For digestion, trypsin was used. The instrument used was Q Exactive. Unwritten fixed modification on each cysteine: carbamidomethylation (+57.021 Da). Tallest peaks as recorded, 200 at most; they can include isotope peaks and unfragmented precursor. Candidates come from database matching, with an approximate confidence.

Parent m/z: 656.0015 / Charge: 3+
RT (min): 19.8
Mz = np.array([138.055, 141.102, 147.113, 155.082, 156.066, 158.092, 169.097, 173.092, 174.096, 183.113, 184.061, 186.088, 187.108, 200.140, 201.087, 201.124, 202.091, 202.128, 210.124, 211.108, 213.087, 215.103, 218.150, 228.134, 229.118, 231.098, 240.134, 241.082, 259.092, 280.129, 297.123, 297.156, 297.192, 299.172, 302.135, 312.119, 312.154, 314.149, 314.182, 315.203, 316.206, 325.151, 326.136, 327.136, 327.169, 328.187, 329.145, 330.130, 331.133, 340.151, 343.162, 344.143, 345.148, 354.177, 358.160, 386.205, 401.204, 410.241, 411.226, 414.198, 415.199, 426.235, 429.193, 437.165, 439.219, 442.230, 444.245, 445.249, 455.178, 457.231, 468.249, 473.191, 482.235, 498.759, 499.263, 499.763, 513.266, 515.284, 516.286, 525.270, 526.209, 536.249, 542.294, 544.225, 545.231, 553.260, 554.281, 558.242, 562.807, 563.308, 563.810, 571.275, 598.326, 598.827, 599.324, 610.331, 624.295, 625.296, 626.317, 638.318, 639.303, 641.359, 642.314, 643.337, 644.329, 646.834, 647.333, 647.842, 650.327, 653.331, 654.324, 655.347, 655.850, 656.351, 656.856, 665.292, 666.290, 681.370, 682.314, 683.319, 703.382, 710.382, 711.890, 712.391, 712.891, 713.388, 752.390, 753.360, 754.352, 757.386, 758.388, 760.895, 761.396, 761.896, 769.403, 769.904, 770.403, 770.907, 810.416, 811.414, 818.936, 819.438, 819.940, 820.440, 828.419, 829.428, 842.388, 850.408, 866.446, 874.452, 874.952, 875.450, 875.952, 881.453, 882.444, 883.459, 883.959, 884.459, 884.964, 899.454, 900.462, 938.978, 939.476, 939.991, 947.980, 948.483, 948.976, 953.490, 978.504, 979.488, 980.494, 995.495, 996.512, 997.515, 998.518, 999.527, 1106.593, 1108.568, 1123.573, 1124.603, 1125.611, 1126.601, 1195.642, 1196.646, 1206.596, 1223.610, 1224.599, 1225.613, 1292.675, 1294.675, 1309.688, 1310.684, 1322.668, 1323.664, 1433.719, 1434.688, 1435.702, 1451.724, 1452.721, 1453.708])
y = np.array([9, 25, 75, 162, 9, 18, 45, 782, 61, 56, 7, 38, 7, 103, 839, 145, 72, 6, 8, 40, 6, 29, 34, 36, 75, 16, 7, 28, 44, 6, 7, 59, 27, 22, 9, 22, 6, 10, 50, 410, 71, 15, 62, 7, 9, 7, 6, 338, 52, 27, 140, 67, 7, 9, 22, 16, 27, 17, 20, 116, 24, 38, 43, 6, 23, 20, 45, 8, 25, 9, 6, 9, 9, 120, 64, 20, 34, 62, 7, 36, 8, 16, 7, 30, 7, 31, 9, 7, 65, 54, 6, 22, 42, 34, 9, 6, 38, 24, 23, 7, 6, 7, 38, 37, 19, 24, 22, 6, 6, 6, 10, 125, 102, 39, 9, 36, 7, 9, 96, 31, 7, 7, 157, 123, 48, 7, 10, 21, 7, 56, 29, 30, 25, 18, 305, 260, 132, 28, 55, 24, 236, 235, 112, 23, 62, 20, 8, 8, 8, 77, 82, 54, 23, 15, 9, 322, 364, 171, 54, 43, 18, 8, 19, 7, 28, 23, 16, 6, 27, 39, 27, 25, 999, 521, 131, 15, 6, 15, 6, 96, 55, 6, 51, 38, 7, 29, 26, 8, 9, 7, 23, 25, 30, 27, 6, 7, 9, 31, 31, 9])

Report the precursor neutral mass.
Take the m/z, subtract 1.00728, multiply what remains by 3, and you get 1964.983 Da.

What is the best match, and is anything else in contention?
AEEVDLNAKPAANQAEPAK (prob. 0.99)

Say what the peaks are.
[(141.102, "int(PA-CO)"), (147.113, "y1"), (158.092, "int(NA-CO)"), (169.097, "int(PA)"), (173.092, "a2"), (174.096, "a2 iso1"), (186.088, "int(NA)"), (187.108, "int(VD-CO)"), (200.140, "y2-H2O"), (201.087, "b2"), (201.124, "y2-NH3"), (202.091, "b2 iso1"), (202.128, "y2-NH3 iso1"), (211.108, "int(EV-H2O)"), (215.103, "int(VD)"), (218.150, "y2"), (228.134, "int(LN)"), (229.118, "int(EV)"), (231.098, "int(EE-CO)"), (240.134, "int(PAA)"), (241.082, "int(EE-H2O)"), (259.092, "int(EE)"), (297.192, "y3-H2O"), (299.172, "int(LNA)"), (302.135, "a3"), (312.119, "b3-H2O"), (314.149, "int(ANQ)"), (314.182, "int(NAK)"), (315.203, "y3"), (316.206, "y3 iso1"), (326.136, "int(EVD-H2O)"), (327.136, "int(EVD-H2O) iso1"), (328.187, "int(VDL)"), (329.145, "int(QAE)"), (330.130, "b3"), (331.133, "b3 iso1"), (340.151, "int(EEV-H2O)"), (343.162, "int(DLN)"), (344.143, "int(EVD)"), (345.148, "int(EVD) iso1"), (354.177, "int(PAAN)"), (358.160, "int(EEV)"), (414.198, "int(DLNA)"), (415.199, "int(DLNA) iso1"), (426.235, "y4-H2O"), (442.230, "int(VDLN)"), (444.245, "y4"), (445.249, "y4 iso1"), (457.231, "int(EVDL)"), (473.191, "int(EEVD)"), (482.235, "int(PAANQ)"), (498.759, "y10++"), (499.263, "y10++ iso1"), (499.763, "y10++ iso2"), (515.284, "y5"), (516.286, "y5 iso1"), (525.270, "b10-H2O++"), (526.209, "b5-H2O"), (544.225, "b5"), (545.231, "b5 iso1"), (562.807, "y11++"), (563.308, "y11++ iso1"), (563.810, "y11++ iso2"), (598.326, "y12++"), (598.827, "y12++ iso1"), (599.324, "y12++ iso2"), (626.317, "y6-NH3"), (639.303, "b6-H2O"), (643.337, "y6"), (646.834, "y13-NH3++"), (647.333, "y13-NH3++ iso1"), (647.842, "y13-NH3++ iso2"), (650.327, "precursor-NH3+++"), (653.331, "b13-H2O++"), (703.382, "y14-NH3++"), (711.890, "y14++"), (712.391, "y14++ iso1"), (712.891, "y14++ iso2"), (713.388, "y14++ iso3"), (757.386, "y7"), (758.388, "y7 iso1"), (760.895, "y15-NH3++"), (761.396, "y15-NH3++ iso1"), (761.896, "y15-NH3++ iso2"), (769.403, "y15++"), (769.904, "y15++ iso1"), (770.403, "y15++ iso2"), (770.907, "y15++ iso3"), (810.416, "y8-H2O"), (811.414, "y8-H2O iso1"), (818.936, "y16++"), (819.438, "y16++ iso1"), (819.940, "y16++ iso2"), (820.440, "y16++ iso3"), (828.419, "y8"), (829.428, "y8 iso1"), (842.388, "b8"), (874.452, "y17-H2O++"), (874.952, "y17-H2O++ iso1"), (875.450, "y17-H2O++ iso2"), (875.952, "y17-H2O++ iso3"), (881.453, "y9-H2O"), (882.444, "y9-H2O iso1"), (883.459, "y17++"), (883.959, "y17++ iso1"), (884.459, "y17++ iso2"), (884.964, "y17++ iso3"), (899.454, "y9"), (900.462, "y9 iso1"), (938.978, "y18-H2O++"), (947.980, "y18++"), (948.483, "y18++ iso1"), (948.976, "y18++ iso2"), (978.504, "y10-H2O"), (979.488, "y10-NH3"), (980.494, "y10-NH3 iso1"), (996.512, "y10"), (997.515, "y10 iso1"), (998.518, "y10 iso2"), (999.527, "y10 iso3"), (1106.593, "y11-H2O"), (1124.603, "y11"), (1125.611, "y11 iso1"), (1126.601, "y11 iso2"), (1195.642, "y12"), (1196.646, "y12 iso1"), (1309.688, "y13"), (1310.684, "y13 iso1"), (1434.688, "b14-NH3"), (1435.702, "b14-NH3 iso1"), (1451.724, "b14"), (1452.721, "b14 iso1"), (1453.708, "b14 iso2")]

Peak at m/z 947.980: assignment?
For m/z 947.980, the assignment is y18++: the last 18 residues (EEVDLNAKPAANQAEPAK), charge 2+.